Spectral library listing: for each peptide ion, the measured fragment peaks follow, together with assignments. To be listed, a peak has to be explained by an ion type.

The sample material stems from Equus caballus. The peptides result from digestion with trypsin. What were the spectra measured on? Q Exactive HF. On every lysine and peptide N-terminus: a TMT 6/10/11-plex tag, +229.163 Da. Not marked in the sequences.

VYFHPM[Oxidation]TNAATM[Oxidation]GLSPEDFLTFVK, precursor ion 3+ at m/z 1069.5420
110.071: 18 <imm. H> | 230.170: 52 <whole tag> | 301.243: 13 <a(1)> | 329.238: 24 <b(1)> | 342.129: 37 <PED internal> | 376.275: 81 <y(1)>
388.718: 11 <b(4)^2+> | 475.344: 46 <y(2)> | 489.197: 19 <PEDF internal> | 492.301: 28 <b(2)> | 510.762: 12 <b(6)^2+> | 611.375: 16 <a(3)>
618.307: 19 <b(8)^2+> | 622.412: 51 <y(3)> | 639.370: 61 <b(3)> | 653.826: 29 <b(9)^2+> | 689.345: 20 <b(10)^2+> | 689.845: 21 <b(10)^2+ M+1>
723.459: 85 <y(4)> | 730.863: 17 <b(11)-H2O^2+> | 731.363: 20 <b(11)-H2O^2+ M+1> | 748.434: 32 <a(4)> | 776.428: 100 <b(4)> | 836.544: 27 <y(5)>
983.612: 24 <y(6)> | 1098.641: 13 <y(7)> | 1324.735: 55 <y(9)> | 1411.766: 22 <y(10)>
Reliability: almost certain

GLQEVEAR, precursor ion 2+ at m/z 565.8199
112.087: 7 <imm. R-NH3> | 158.092: 20 <y(1)-NH3> | 175.119: 63 <y(1)> | 229.129: 15 <y(2)-NH3> | 230.170: 55 <whole tag> | 246.156: 100 <y(2)>
287.191: 12 <b(1)> | 372.281: 9 <a(2)> | 400.276: 20 <b(2)> | 474.266: 19 <y(4)> | 528.335: 26 <b(3)> | 603.309: 5 <y(5)>
629.382: 12 <a(4)> | 657.376: 72 <b(4)> | 728.451: 9 <a(5)> | 731.369: 8 <y(6)> | 756.445: 30 <b(5)> | 844.454: 5 <y(7)>
857.491: 11 <a(6)> | 885.487: 38 <b(6)>
Reliability: almost certain

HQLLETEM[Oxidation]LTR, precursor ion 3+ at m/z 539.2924
110.072: 37 <imm. H> | 175.119: 21 <y(1)> | 184.118: 10 <b(1)^2+> | 186.123: 9 <y(3)-H2O^2+> | 215.139: 7 <LT internal> | 230.170: 46 <whole tag>
248.147: 88 <b(2)^2+> | 259.140: 8 <y(2)-NH3> | 276.166: 10 <y(2)> | 304.689: 28 <b(3)^2+> | 339.234: 17 <a(1)> | 367.229: 89 <b(1)>
389.250: 12 <y(3)> | 467.292: 8 <a(2)> | 472.287: 22 <y(4)-CH4SO> | 495.287: 100 <b(2)> | 536.286: 7 <y(4)> | 580.377: 8 <a(3)>
601.329: 17 <y(5)-CH4SO> | 608.371: 41 <b(3)> | 702.377: 37 <y(6)-CH4SO> | 721.455: 7 <b(4)> | 766.376: 12 <y(6)> | 831.420: 38 <y(7)-CH4SO>
895.417: 9 <y(7)> | 944.503: 18 <y(8)-CH4SO>
Reliability: almost certain

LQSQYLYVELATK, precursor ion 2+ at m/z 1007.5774
136.076: 6 <imm. Y> | 230.170: 100 <whole tag> | 315.259: 19 <a(1)> | 343.254: 33 <b(1)> | 376.275: 38 <y(1)> | 443.317: 7 <a(2)>
471.312: 32 <b(2)> | 477.323: 31 <y(2)> | 530.349: 5 <a(3)> | 548.360: 28 <y(3)> | 558.344: 15 <b(3)> | 658.408: 11 <a(4)>
661.443: 22 <y(4)> | 686.402: 31 <b(4)> | 790.486: 19 <y(5)> | 821.471: 10 <a(5)> | 849.466: 36 <b(5)> | 889.555: 16 <y(6)>
962.550: 36 <b(6)> | 999.076: 10 <parent-NH3^2+> | 1052.618: 20 <y(7)> | 1097.619: 5 <a(7)> | 1125.613: 28 <b(7)> | 1165.702: 12 <y(8)>
1224.682: 15 <b(8)> | 1328.765: 8 <y(9)> | 1353.724: 19 <b(9)> | 1466.807: 7 <b(10)> | 1467.812: 7 <b(10) M+1> | 1537.844: 5 <b(11)>
1543.857: 6 <y(11)> | 1671.913: 4 <y(12)>
Reliability: almost certain

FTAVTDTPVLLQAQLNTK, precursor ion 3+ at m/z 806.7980
169.133: 42 <PV-CO internal> | 197.128: 42 <PV internal> | 200.103: 16 <QA internal> | 217.082: 11 <TD internal> | 230.170: 52 <whole tag> | 242.150: 17 <LQ internal>
310.212: 20 <PVL internal> | 376.275: 44 <y(1)> | 477.323: 39 <y(2)> | 549.323: 33 <b(3)> | 574.338: 11 <y(3)-NH3> | 591.366: 84 <y(3)>
648.391: 67 <b(4)> | 704.449: 52 <y(4)> | 749.439: 21 <b(5)> | 815.481: 15 <y(5)-NH3> | 832.508: 35 <y(5)> | 864.465: 77 <b(6)>
903.545: 48 <y(6)> | 947.503: 44 <b(7)-H2O> | 965.513: 100 <b(7)> | 1014.578: 10 <y(7)-NH3> | 1031.604: 22 <y(7)> | 1144.691: 10 <y(8)>
1161.635: 48 <b(9)> | 1274.719: 21 <b(10)>
Reliability: almost certain